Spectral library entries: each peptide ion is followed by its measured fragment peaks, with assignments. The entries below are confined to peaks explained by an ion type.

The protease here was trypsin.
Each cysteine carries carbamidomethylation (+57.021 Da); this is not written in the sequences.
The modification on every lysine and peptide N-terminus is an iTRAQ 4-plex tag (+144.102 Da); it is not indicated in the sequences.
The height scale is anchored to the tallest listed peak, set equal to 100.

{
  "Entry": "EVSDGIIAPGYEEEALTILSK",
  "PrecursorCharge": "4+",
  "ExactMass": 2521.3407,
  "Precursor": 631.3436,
  "moz": [86.096, 102.055, 136.075, 155.082, 187.143, 215.138, 259.092, 274.152, 291.215, 318.144, 350.135, 373.222, 378.247, 447.187, 473.317, 491.332, 575.279, 604.415, 705.461, 717.390, 745.384, 797.419, 818.540, 858.472, 889.578, 929.505],
  "height": [100.0, 3.4, 5.2, 7.6, 6.9, 1.4, 1.4, 4.8, 15.0, 5.4, 1.2, 5.3, 41.7, 11.4, 1.5, 33.6, 9.0, 9.3, 10.5, 10.6, 42.4, 1.1, 3.3, 8.8, 1.1, 7.7],
  "annotation": ["imm. L/I", "imm. E", "imm. Y", "int(PG)", "int(LT-CO)", "int(LT)", "int(EE)", "b1+", "y1+", "int(PGY)", "int(GYE)", "b2+", "y2+", "int(PGYE)", "y3-H2O+", "y3+", "b4+", "y4+", "y5+", "a6+", "b6+", "y13++", "y6+", "b7+", "y7+", "b8+"]
}
Estimated probability: 0.99